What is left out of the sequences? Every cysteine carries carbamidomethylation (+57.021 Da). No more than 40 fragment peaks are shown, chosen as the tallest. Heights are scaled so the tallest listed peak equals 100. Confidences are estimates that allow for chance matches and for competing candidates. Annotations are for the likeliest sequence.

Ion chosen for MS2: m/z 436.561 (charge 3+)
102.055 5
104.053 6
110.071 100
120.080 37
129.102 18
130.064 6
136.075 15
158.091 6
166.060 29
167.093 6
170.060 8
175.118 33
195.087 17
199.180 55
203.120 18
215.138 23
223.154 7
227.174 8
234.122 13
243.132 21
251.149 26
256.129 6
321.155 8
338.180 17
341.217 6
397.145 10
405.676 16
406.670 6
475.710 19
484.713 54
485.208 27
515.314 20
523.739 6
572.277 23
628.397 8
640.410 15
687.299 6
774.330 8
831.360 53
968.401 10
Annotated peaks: y1 175.12, y2 338.18, y4 572.28, y5 687.30, y6 774.33, y7 831.36, y8(2+) 484.71, b2 227.17, y1-NH3 158.09, y2-NH3 321.16, y8-H2O(2+) 475.71, a2 199.18, int(HG-CO) 167.09, int(HG) 195.09, int(IH-CO) 223.15, int(IH) 251.15, int(HGSN[Deamidated]) 397.15, Imm-H 110.07, Imm-F 120.08, Imm-Y 136.08
Peptide candidates:
#1 LIIHGSN[Deamidated]SFYR	very strong, 99%
Theoretical neutral mass: 1306.6670 Da; Explained intensity: 66%; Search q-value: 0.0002; Order not fixed by the main ion series: S8-F9

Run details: The analysed material came from Nitrospira moscoviensis. Sample details: run type: fraction series; strain: M-1; genome: NZ_CP011801.1; material: cells; medium: NOB mineral salts medium with nitrite; setting: membrane bioreactor, steady state; extract: soluble protein fraction, high pH reversed-phase fractionated; fraction: high pH fraction 6. The digestion used trypsin. Spectra were acquired on Q Exactive.